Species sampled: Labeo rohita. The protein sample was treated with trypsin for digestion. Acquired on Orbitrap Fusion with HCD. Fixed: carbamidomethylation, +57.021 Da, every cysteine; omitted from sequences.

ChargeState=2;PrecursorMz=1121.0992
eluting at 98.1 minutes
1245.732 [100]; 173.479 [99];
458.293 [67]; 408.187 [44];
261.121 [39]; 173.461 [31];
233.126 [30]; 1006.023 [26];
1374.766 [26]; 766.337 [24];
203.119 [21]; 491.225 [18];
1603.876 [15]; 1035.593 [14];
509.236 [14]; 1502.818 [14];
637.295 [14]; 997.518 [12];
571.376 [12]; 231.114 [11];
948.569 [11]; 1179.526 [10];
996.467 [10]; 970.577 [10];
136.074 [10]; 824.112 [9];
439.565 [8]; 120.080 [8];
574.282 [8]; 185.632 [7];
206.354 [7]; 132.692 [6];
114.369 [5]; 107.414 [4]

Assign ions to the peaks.
458.293 y4, 571.376 y5 +L, 948.569 y8 +YLT, 1035.593 y9 +S, 1245.732 y11 +PL, 1374.766 y12 +E, 1502.818 y13 +Q, 1603.876 y14 +T, 1006.023 y17^2 +PYF, 231.114 b2 +VM, 491.225 b4 +PY, 997.518 y17-17^2, 203.119 a2, 233.126 internal PY-28, 261.121 internal PY, 408.187 internal PYF, 509.236 internal PYFT, 637.295 internal PYFTQ, 766.337 internal PYFTQE, 120.080 F immonium, 136.074 Y immonium

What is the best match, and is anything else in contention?
VMPYFTQEPLSYLTLPTIK (very high, 99%)

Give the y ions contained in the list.
y4, y5, y8, y9, y11, y12, y13, y14 and y17.

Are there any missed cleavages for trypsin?
No missed sites.

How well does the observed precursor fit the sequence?
Calculated m/z 1121.0974 implies an error of +1.6 ppm.